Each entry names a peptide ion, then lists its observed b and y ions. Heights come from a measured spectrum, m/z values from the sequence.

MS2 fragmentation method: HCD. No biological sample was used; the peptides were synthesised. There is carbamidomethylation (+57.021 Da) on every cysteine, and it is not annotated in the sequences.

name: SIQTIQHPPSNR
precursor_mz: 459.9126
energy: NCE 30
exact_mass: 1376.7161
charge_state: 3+
mz: [175.119, 201.123, 285.653, 329.182, 354.183, 376.194, 418.212, 430.230, 453.246, 473.247, 474.754, 525.278, 545.288, 570.299, 589.307, 707.358, 835.417, 948.501]
intensity: [77, 195, 197, 32, 152, 23, 68, 27, 73, 166, 117, 379, 20, 999, 360, 214, 96, 40]
assignment: ["y1", "b2", "y5^2+", "b3", "y6^2+", "y3", "y7^2+", "b4", "b8^2+", "y4", "y8^2+", "y9^2+", "b10^2+", "y5", "y10^2+", "y6", "y7", "y8"]

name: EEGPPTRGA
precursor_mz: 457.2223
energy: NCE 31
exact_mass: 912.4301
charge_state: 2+
mz: [147.076, 251.143, 259.092, 299.669, 303.178, 328.180, 404.225, 501.278, 598.331, 655.352, 784.395]
intensity: [11, 36, 45, 336, 47, 30, 124, 999, 160, 523, 34]
assignment: ["y2", "y5^2+", "b2", "y6^2+", "y3", "y7^2+", "y4", "y5", "y6", "y7", "y8"]

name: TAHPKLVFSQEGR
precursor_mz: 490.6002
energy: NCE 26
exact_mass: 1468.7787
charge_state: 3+
mz: [173.092, 175.119, 232.140, 245.124, 268.153, 288.640, 310.151, 324.695, 361.183, 362.175, 374.229, 407.204, 411.709, 447.763, 489.242, 532.298, 535.299, 555.309, 576.274, 580.825, 619.830, 648.383, 649.354, 684.873, 723.342, 747.451, 822.410, 894.520, 935.495, 981.552, 1063.589, 1160.642]
intensity: [149, 22, 163, 29, 8, 107, 549, 51, 245, 193, 246, 6, 19, 159, 337, 55, 58, 24, 757, 999, 22, 64, 273, 15, 481, 116, 79, 34, 77, 8, 20, 5]
assignment: ["b2", "y1", "y2", "y4^2+", "b5^2+", "y5^2+", "b3", "b6^2+", "y3", "y6^2+", "b7^2+", "b4", "y7^2+", "b8^2+", "y4", "y9^2+", "b5", "b10^2+", "y5", "y10^2+", "b11^2+", "b6", "y11^2+", "y12^2+", "y6", "b7", "y7", "b8", "y8", "b9", "y9", "y10"]

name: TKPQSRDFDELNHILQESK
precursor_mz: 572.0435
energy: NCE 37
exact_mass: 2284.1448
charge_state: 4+
mz: [147.113, 228.134, 230.150, 234.145, 361.205, 363.187, 402.191, 427.740, 491.246, 604.330, 686.008, 717.414, 854.473, 968.516]
intensity: [999, 123, 353, 848, 138, 182, 136, 190, 167, 893, 566, 476, 240, 202]
assignment: ["y1", "b4^2+", "b2", "y2", "y9^3+", "y3", "b10^3+", "y7^2+", "y4", "y5", "y17^3+", "y6", "y7", "y8"]

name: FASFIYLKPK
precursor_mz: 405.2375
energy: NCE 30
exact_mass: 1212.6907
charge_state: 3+
mz: [147.113, 219.113, 243.176, 244.166, 306.145, 324.708, 372.261, 381.250, 453.213, 454.784, 485.345, 498.300, 533.818, 566.297, 648.408, 761.492, 908.560, 995.592]
intensity: [103, 256, 16, 555, 219, 73, 285, 124, 56, 139, 409, 210, 192, 28, 999, 430, 53, 17]
assignment: ["y1", "b2", "y4^2+", "y2", "b3", "y5^2+", "y3", "y6^2+", "b4", "y7^2+", "y4", "y8^2+", "y9^2+", "b5", "y5", "y6", "y7", "y8"]

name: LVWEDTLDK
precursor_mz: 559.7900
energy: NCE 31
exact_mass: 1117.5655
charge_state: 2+
mz: [147.113, 213.160, 262.140, 375.224, 399.239, 453.714, 476.271, 503.248, 528.282, 591.298, 720.341, 906.420, 1005.489]
intensity: [28, 179, 73, 45, 9, 50, 114, 11, 5, 177, 248, 999, 95]
assignment: ["y1", "b2", "y2", "y3", "b3", "y7^2+", "y4", "y8^2+", "b4", "y5", "y6", "y7", "y8"]

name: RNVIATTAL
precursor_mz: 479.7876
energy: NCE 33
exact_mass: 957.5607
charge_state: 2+
mz: [132.102, 203.139, 242.156, 271.151, 277.674, 304.187, 328.198, 370.220, 405.234, 414.240, 483.304, 554.341, 655.389, 756.436, 827.473]
intensity: [974, 703, 305, 40, 272, 64, 42, 591, 40, 12, 945, 997, 498, 999, 764]
assignment: ["y1", "y2", "b4^2+", "b2", "b5^2+", "y3", "b6^2+", "b3", "y4", "b8^2+", "b4", "b5", "b6", "b7", "b8"]

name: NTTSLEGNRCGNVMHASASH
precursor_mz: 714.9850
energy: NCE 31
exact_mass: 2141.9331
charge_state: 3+
mz: [156.077, 216.098, 243.109, 305.141, 401.178, 472.215, 609.274, 703.326, 740.314, 749.325, 813.847, 870.389, 913.905, 915.404, 964.429]
intensity: [407, 574, 130, 100, 254, 335, 253, 271, 133, 538, 386, 316, 678, 252, 999]
assignment: ["y1", "b2", "y2", "y6^2+", "y4", "y5", "y6", "b7", "y7", "y14^2+", "y15^2+", "y16^2+", "y17^2+", "b17^2+", "y18^2+"]

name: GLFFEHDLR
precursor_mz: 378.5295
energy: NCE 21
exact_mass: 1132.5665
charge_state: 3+
mz: [171.113, 175.119, 270.648, 288.203, 318.181, 335.169, 366.179, 403.230, 408.704, 482.238, 538.780, 540.289, 669.331, 816.400]
intensity: [117, 15, 58, 193, 6, 64, 1, 39, 278, 999, 3, 89, 132, 23]
assignment: ["b2", "y1", "y4^2+", "y2", "b3", "y5^2+", "b6^2+", "y3", "y6^2+", "y7^2+", "y8^2+", "y4", "y5", "y6"]

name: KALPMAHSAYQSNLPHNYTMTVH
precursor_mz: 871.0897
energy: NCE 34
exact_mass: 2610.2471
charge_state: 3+
mz: [156.077, 200.139, 255.145, 313.223, 356.193, 375.210, 418.726, 454.245, 487.233, 501.727, 535.776, 541.317, 550.253, 588.281, 599.805, 612.354, 643.322, 700.343, 749.413, 751.344, 756.885, 805.411, 836.445, 865.387, 873.941, 907.482, 930.962, 931.928, 1000.458, 1002.446, 1063.018, 1070.545, 1099.499, 1150.023, 1198.604]
intensity: [999, 50, 122, 156, 59, 12, 19, 22, 34, 56, 19, 20, 97, 45, 41, 46, 23, 46, 58, 38, 23, 16, 15, 80, 18, 30, 21, 14, 17, 47, 18, 41, 136, 21, 19]
assignment: ["y1", "b2", "y2", "b3", "y3", "b7^2+", "b8^2+", "b9^2+", "y4", "y8^2+", "b10^2+", "b5", "y9^2+", "y5", "b11^2+", "b6", "b12^2+", "b13^2+", "b7", "y6", "b14^2+", "b15^2+", "b8", "y7", "b16^2+", "b9", "b17^2+", "y16^2+", "y17^2+", "y8", "b19^2+", "b10", "y9", "y20^2+", "b11"]

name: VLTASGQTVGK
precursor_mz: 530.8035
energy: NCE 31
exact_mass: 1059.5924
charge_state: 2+
mz: [147.113, 204.134, 213.160, 303.203, 314.207, 374.203, 404.250, 424.727, 472.277, 589.330, 676.362, 747.400, 758.404, 848.447, 961.531]
intensity: [184, 87, 486, 54, 78, 31, 66, 63, 178, 133, 478, 350, 88, 999, 49]
assignment: ["y1", "y2", "b2", "y3", "b3", "y8^2+", "y4", "y9^2+", "b5", "y6", "y7", "y8", "b8", "y9", "y10"]

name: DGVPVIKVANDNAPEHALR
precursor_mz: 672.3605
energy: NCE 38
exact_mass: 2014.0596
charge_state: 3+
mz: [173.056, 175.119, 248.653, 272.124, 288.203, 355.216, 359.240, 361.701, 369.177, 397.219, 454.241, 468.245, 496.299, 568.776, 604.294, 625.342, 653.829, 717.876, 722.394, 774.418, 793.432, 872.479, 907.474, 1022.501, 1136.544, 1207.581, 1306.650, 1434.745]
intensity: [166, 280, 92, 88, 82, 20, 149, 235, 18, 42, 19, 17, 373, 12, 53, 134, 43, 140, 999, 50, 165, 47, 273, 92, 139, 343, 212, 76]
assignment: ["b2", "y1", "y4^2+", "b3", "y2", "b7^2+", "y3", "y6^2+", "b4", "y7^2+", "y8^2+", "b5", "y4", "y10^2+", "y11^2+", "y5", "y12^2+", "y13^2+", "y6", "y14^2+", "y7", "y16^2+", "y8", "y9", "y10", "y11", "y12", "y13"]